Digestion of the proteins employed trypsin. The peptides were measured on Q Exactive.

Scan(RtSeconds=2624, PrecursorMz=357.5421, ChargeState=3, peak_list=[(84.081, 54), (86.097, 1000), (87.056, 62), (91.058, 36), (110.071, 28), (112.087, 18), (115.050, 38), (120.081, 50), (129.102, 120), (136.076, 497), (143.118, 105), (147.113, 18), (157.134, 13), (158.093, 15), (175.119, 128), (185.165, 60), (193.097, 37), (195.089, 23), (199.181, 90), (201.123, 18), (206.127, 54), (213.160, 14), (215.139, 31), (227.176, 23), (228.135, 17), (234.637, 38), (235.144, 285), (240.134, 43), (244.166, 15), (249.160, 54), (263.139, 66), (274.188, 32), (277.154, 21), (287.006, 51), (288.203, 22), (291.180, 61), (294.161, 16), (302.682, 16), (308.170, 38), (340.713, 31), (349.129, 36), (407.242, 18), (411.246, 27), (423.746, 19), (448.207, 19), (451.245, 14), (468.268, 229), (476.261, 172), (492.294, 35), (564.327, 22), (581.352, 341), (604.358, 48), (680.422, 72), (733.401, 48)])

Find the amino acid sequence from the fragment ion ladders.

A precursor at m/z 357.5421 with charge 3+ means a neutral mass of 1069.604 Da.

y-ion ladder, read starting at the C-terminus, from H2O plus a proton (19.018):
y1 175.119: +156.101 = R
y2 274.188: +99.069 = V
y3 411.246: +137.058 = H
y4 468.268: +57.022 = G
y5 581.352: +113.084 = L/I
y6 680.422: +99.070 = V
Last y -> MH+ (whole peptide): 390.19 = residues left unassigned

For the b series, read from the N-terminus and start from a proton (1.007):
b 115.050: +114.043 = tentatively N, or G + G
b 228.135: +113.085 = L/I

Joining the ladders at b 228.135 and y 680.422: 163.06 = Y

Sequence with mass gaps: (114.043 Da)LYVLGHVR. Leu and Ile weigh the same, so both are written L.

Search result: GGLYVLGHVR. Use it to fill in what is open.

GG weighs 114.043, for the gap of 114.043.
Its calculated mass is 1069.603 Da, and the precursor gives 1069.604.

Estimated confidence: high, 99%
Matched peaks: 86.097 immonium L/I | 87.056 a_2 | 110.071 immonium H | 112.087 immonium R-NH3 | 115.050 b_2 | 136.076 immonium Y | 158.093 y_1-NH3 | 175.119 y_1 | 185.165 int VL-CO | 195.089 int GH | 206.127 y_3 2+ | 213.160 int VL | 228.135 b_3 | 234.637 y_4 2+ | 235.144 int YV-CO | 249.160 int LY-CO | 263.139 int YV | 274.188 y_2 | 277.154 int LY | 291.180 y_5 2+ | 308.170 int LGH | 340.713 y_6 2+ | 407.242 int VLGH | 411.246 y_3 | 451.245 y_4-NH3 | 468.268 y_4 | 564.327 y_5-NH3 | 581.352 y_5 | 680.422 y_6